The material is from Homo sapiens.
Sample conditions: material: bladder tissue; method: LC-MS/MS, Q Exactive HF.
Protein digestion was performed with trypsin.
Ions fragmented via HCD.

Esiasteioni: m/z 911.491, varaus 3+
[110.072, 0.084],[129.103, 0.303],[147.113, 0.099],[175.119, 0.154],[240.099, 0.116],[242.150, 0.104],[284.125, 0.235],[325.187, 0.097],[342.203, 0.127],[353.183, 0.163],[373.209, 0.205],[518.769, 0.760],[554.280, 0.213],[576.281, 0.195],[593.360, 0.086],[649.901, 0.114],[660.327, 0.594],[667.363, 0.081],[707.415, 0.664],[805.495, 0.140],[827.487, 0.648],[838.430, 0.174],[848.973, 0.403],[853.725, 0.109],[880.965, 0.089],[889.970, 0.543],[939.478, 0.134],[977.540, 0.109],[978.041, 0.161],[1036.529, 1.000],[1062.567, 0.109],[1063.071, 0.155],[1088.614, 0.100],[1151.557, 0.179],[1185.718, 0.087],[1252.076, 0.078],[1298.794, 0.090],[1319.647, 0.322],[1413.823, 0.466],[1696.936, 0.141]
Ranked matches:
1. (pyro)-QQLQKPRPIILDPADPTGNLGHNAR (confidence 99%)
Modified residues: cyclisation to pyroglutamate on the N-terminus
Monoisotopic mass: 2731.4518 Da
Explained intensity: 73%
Fragment ions:
110.072 → Imm-H
175.119 → y(1)
240.099 → b(2)
242.150 → internal-QL
284.125 → internal-DPA
325.187 → a(3)
342.203 → internal-ILD
353.183 → b(3)
518.769 → y(10)²⁺
554.280 → y(5)
576.281 → y(11)²⁺
593.360 → b(10)²⁺
649.901 → b(11)²⁺
660.327 → y(13)²⁺
667.363 → y(6)
707.415 → b(12)²⁺
838.430 → y(8)
848.973 → b(15)²⁺
939.478 → y(9)
1036.529 → y(10)
1062.567 → y(20)²⁺
1063.071 → y(20)²⁺ 13C
1151.557 → y(11)
1185.718 → b(10)
1298.794 → b(11)
1319.647 → y(13)
1413.823 → b(12)
1696.936 → b(15)